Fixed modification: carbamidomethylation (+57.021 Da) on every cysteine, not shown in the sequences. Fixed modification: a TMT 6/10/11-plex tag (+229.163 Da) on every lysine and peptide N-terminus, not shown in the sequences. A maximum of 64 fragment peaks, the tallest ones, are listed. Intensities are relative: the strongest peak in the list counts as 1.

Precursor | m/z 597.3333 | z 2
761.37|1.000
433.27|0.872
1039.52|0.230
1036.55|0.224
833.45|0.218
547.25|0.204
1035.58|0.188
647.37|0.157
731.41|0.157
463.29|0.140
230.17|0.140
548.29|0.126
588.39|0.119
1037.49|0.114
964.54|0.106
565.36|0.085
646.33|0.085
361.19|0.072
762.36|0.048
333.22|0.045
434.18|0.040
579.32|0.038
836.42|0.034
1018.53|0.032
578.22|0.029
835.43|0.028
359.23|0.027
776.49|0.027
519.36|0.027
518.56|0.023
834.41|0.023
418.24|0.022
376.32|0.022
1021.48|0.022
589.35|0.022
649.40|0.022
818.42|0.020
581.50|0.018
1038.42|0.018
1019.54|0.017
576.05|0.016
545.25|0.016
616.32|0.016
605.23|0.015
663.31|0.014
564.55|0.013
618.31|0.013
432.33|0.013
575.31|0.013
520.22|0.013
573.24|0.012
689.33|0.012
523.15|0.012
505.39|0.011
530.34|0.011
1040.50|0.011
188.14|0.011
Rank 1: MGEVDGK (0.99)
Mods: only the fixed ones | Error: -0.6 ppm | Bonds covered: 6 of 6 | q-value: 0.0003 | From protein: Dedicator of cytokinesis protein 4 (DOCK4, Q8N1I0) | Position in protein: 1171-1177 | Organism: Homo sapiens | Measured neutral mass: 1192.652 Da | Residues whose order the peaks leave open: none
Fragment annotation: {"761.37": "b5+", "433.27": "y2+", "833.45": "y6+", "547.25": "b3+", "647.37": "y4+", "548.29": "y3+", "588.39": "precursor-H2O++", "646.33": "b4+", "361.19": "b1+", "762.36": "b5+ iso1", "333.22": "a1+", "434.18": "y2+ iso1", "359.23": "y1-NH3+", "776.49": "y5+", "519.36": "a3+", "834.41": "y6+ iso1", "418.24": "b2+", "376.32": "y1+", "818.42": "b6+"}

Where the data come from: Sample from Homo sapiens. Sample conditions: fraction: 18. Enzyme: trypsin. Fragmentation: CID; instrument: Orbitrap Fusion Lumos. Expect fragment mass errors of up to 0.5 m/z.